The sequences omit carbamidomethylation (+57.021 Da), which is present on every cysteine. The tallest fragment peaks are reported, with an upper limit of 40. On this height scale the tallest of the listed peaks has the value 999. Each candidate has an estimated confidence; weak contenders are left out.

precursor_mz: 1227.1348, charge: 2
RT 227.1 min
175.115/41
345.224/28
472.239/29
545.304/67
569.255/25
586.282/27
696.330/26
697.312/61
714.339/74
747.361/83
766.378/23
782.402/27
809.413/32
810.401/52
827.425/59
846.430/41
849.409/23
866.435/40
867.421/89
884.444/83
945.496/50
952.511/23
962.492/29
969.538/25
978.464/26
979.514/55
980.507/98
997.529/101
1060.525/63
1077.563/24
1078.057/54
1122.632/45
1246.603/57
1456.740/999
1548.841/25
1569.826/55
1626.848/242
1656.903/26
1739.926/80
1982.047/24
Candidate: LTDAANQLGIPLWDVVSDAEAVR - very strong
Mods: none | Error: -1.9 ppm | Share of listed intensity explained: 88% | Bond coverage: 13 of 22 | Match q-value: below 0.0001
Fragment ions:
345.22: y3
472.24: b5
545.30: y5
569.26: b6-NH3
586.28: b6
696.33: b7-H2O
697.31: b7-NH3
714.34: b7
747.36: y7
809.41: b8-H2O
810.40: b8-NH3
827.43: b8
846.43: y8
866.44: b9-H2O
867.42: b9-NH3
884.44: b9
945.50: y9
969.54: a10
979.51: b10-H2O
980.51: b10-NH3
997.53: b10
1060.53: y10
1077.56: b11-NH3
1246.60: y11
1456.74: y13
1569.83: y14
1626.85: y15
1739.93: y16

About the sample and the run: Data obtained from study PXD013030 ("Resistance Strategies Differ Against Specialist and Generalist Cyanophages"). Conditions of this sample: organism: Synechococcus; treatment: uninfected. enzyme=trypsin. Data were collected with HCD fragmentation on Q Exactive.